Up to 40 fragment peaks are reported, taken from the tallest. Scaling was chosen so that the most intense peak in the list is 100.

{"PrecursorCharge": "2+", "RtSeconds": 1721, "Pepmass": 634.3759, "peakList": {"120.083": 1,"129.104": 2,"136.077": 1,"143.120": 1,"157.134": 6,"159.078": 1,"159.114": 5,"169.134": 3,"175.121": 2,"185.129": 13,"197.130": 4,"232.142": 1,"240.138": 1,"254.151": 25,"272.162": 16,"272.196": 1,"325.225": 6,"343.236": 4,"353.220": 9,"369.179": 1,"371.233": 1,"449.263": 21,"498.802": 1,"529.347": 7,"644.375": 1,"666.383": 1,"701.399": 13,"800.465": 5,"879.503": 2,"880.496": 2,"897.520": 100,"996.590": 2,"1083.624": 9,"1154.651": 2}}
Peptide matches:
1) IASVPVGDALIGR	0.99
Modifications: none
Formula: C56H98N16O17
Bond coverage: 10 of 12
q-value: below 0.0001
Order not shown by the fragments: A9-I11
Assignments:
175.121: y1
232.142: y2
529.347: y5
644.375: y6
701.399: y7
800.465: y8
897.520: y9
449.263: y9++
996.590: y10
498.802: y10++
1083.624: y11
1154.651: y12
185.129: b2
272.162: b3
371.233: b4
879.503: y9-H2O
880.496: y9-NH3
254.151: b3-H2O
353.220: b4-H2O
157.134: a2
343.236: a4
159.078: int AS
169.134: int VP-CO
197.130: int VP
369.179: int PVGD

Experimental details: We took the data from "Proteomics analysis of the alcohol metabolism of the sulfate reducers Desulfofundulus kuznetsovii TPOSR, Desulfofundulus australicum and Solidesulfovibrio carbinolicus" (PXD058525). The sample: material: cells; genotype: wild type; treatment: electron donor: methanol; dose: 20 mM; medium: sulfate basal medium with cobalt and vitamin B12; time: mid-exponential phase. Enzyme used for proteolysis: trypsin. The instrument in this experiment was Orbitrap Exploris 480; ions were fragmented by HCD.